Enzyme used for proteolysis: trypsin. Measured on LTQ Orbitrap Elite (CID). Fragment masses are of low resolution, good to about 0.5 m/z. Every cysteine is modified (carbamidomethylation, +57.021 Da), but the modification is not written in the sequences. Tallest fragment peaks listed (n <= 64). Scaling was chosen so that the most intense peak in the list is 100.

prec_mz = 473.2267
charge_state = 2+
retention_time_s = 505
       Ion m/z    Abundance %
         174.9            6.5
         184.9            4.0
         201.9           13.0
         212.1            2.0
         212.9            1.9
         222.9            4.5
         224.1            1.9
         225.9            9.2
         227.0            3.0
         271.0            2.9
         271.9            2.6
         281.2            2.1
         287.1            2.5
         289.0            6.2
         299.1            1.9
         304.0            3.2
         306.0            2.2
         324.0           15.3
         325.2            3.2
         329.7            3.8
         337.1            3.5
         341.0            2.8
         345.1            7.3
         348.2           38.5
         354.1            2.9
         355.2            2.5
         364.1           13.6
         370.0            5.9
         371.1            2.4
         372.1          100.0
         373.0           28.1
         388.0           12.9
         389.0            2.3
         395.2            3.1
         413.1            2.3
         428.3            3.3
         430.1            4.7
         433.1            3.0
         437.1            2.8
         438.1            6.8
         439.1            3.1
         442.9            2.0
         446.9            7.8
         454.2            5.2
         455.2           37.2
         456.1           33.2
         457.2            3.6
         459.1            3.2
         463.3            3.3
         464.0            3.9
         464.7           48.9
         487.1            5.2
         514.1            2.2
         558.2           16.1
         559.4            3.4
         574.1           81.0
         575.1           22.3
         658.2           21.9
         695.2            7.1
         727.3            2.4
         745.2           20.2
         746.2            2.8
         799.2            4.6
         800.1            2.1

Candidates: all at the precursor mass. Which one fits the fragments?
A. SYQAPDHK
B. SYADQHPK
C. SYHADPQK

Chosen: C (SYHADPQK). The b and y ion matches total 4 for A, 5 for B and 10 for C.

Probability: 99%
Ions assigned:
  372.1 y3
  487.1 y4
  558.2 y5
  695.2 y6
  348.2 y6++
  388.0 b3
  459.1 b4
  574.1 b5
  799.2 b7
  354.1 y3-H2O
  370.0 b3-H2O
  222.9 a2
  373.0 y3 iso1
  389.0 b3 iso1
  575.1 b5 iso1
  800.1 b7 iso1